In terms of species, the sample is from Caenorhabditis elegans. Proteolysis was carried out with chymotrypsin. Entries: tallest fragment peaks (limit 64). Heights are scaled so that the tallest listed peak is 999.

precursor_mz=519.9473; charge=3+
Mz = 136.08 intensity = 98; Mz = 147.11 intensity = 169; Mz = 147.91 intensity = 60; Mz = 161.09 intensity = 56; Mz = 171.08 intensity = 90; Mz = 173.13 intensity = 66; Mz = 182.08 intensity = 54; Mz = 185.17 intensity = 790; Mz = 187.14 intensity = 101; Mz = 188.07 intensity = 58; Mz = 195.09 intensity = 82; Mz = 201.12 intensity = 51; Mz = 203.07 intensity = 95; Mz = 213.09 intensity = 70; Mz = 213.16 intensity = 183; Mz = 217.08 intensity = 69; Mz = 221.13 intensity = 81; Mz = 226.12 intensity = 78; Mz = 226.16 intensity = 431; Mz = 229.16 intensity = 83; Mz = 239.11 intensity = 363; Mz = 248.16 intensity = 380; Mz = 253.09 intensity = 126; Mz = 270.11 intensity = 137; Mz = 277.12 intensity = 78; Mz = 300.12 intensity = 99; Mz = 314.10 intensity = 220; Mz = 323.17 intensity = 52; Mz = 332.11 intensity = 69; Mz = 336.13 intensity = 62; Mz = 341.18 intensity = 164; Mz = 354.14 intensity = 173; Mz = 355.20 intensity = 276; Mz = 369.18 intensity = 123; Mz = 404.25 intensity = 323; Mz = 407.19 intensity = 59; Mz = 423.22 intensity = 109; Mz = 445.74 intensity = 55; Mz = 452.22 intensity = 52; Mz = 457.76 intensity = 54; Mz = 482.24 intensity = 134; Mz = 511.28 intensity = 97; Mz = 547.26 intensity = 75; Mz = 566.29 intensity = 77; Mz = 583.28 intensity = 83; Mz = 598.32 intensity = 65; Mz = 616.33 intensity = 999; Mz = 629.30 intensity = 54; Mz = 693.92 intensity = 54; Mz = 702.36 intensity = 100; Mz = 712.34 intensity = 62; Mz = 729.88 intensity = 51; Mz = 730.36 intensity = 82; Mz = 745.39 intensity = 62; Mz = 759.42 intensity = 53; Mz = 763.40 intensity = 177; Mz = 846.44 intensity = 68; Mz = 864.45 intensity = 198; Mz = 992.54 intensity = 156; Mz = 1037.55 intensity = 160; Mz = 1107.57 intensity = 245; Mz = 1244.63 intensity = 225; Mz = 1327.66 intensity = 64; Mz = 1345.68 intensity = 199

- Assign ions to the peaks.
  y1+ 147.11, int(VT-CO) 173.13, a2+ 185.17, int(VT) 201.12, int(PD) 213.09, b2+ 213.16, int(TH) 239.11, y2+ 248.16, int(HD) 253.09, int(PDG) 270.11, int(THD-H2O) 336.13, int(THD) 354.14, int(PDGV) 369.18, y4+ 404.25, int(THDK) 482.24, b9-H2O++ 511.28, b5+ 566.29, y6-H2O+ 598.32, y6+ 616.33, y13++ 729.88, y7-H2O+ 745.39, y7+ 763.40, y8-H2O+ 846.44, y8+ 864.45, y9+ 992.54, y10+ 1107.57, y11+ 1244.63, y12-H2O+ 1327.66, y12+ 1345.68

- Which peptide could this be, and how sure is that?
  VITHDKTFPDGVTK, 99%